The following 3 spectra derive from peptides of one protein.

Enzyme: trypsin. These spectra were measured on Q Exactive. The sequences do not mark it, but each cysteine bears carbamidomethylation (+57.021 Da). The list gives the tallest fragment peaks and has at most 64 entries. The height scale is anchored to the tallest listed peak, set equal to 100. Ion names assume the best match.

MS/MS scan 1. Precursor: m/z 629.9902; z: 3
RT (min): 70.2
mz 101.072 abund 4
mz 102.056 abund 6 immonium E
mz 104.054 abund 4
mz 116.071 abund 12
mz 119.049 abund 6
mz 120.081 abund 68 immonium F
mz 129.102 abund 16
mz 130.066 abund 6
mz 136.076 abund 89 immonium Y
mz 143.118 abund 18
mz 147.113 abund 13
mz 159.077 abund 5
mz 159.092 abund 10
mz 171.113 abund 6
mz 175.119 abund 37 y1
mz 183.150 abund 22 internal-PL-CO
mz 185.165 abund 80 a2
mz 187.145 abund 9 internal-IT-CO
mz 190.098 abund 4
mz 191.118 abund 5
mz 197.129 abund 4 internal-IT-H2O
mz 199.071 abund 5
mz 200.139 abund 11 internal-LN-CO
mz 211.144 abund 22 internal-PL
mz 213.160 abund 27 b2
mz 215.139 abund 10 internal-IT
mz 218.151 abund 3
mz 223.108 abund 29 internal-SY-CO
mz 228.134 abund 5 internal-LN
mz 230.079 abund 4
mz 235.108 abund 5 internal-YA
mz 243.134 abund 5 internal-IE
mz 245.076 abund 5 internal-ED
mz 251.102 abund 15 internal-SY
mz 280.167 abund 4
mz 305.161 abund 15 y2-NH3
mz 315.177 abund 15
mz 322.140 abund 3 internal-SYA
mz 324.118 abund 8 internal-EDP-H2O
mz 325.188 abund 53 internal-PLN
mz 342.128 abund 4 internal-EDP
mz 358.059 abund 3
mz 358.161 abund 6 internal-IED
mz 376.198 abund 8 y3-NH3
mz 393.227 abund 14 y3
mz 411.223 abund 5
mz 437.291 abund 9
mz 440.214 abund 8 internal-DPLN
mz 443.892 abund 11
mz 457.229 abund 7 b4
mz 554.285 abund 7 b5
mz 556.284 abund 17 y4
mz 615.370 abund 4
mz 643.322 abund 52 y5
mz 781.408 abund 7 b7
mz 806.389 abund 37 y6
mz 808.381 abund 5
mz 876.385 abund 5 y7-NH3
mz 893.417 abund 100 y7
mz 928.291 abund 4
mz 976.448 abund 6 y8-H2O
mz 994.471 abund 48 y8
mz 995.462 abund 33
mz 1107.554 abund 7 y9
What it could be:
1. VIEDPLNITSYSYAFR (prob. 99%)

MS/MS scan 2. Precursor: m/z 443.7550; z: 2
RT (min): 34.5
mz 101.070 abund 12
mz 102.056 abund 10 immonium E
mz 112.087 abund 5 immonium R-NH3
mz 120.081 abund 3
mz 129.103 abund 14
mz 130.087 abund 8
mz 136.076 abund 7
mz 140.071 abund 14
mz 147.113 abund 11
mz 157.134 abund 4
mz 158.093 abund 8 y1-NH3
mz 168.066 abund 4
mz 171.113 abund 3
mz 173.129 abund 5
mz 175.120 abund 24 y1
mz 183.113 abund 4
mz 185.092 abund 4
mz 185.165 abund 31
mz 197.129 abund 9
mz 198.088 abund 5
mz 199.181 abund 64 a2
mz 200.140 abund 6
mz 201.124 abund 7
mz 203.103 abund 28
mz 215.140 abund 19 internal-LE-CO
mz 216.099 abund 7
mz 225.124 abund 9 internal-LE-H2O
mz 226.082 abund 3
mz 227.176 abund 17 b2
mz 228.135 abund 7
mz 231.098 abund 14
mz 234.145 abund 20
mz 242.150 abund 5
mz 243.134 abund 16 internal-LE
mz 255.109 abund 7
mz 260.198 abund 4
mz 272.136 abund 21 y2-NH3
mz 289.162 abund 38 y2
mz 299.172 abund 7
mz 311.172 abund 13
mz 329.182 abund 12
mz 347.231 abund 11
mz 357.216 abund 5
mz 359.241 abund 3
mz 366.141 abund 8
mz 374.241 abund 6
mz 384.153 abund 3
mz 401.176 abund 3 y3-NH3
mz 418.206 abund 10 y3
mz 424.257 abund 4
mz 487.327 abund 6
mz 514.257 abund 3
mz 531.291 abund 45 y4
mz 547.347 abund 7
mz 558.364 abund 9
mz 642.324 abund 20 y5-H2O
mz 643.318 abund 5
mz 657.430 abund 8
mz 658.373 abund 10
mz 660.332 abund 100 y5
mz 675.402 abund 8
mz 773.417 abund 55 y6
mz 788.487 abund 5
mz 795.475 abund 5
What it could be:
1. ILELENR (prob. 99%)
Likely co-fragmented peptide: VLQSIISK (2+), giving y1 147.11, y2 234.15, y3 347.23, y5 547.35, y6 675.40, y7 788.49

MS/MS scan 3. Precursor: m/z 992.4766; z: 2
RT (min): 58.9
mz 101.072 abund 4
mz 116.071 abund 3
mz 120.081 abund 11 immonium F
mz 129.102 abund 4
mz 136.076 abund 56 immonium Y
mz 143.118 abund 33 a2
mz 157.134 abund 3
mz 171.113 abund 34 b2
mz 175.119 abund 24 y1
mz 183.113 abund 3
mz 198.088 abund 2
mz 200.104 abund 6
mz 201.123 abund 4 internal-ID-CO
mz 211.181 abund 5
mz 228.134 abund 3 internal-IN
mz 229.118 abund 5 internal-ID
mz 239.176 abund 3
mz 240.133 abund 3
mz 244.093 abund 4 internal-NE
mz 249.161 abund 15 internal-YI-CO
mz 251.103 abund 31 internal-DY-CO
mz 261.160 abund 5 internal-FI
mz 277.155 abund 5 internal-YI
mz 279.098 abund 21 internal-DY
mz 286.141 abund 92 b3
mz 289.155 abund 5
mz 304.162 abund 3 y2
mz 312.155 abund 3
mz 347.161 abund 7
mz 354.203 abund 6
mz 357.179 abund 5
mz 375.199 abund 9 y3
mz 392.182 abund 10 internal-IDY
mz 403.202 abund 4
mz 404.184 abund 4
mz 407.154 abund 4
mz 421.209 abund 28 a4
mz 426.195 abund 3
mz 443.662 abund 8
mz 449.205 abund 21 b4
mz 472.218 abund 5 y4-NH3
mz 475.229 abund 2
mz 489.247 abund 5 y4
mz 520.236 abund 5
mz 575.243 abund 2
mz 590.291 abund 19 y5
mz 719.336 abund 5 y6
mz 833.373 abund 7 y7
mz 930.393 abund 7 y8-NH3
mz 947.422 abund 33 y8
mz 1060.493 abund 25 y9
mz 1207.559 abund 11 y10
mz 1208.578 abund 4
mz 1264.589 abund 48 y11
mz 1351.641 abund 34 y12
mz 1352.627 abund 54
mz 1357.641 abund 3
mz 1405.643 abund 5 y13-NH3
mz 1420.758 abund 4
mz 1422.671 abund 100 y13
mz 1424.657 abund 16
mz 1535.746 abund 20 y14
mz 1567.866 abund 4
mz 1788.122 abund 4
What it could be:
1. GIDYIASGFINNETNAER (prob. 99%)

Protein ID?
Solute-binding protein family 3/N-terminal domain-containing protein (HMPREF9195_01310, A0AA87TET8, Treponema medium).

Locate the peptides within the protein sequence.
ILELENR (93-99), GIDYIASGFINNETNAER (100-117), VIEDPLNITSYSYAFR (220-235).

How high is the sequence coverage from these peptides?
Covered residues: 41/276 (15%).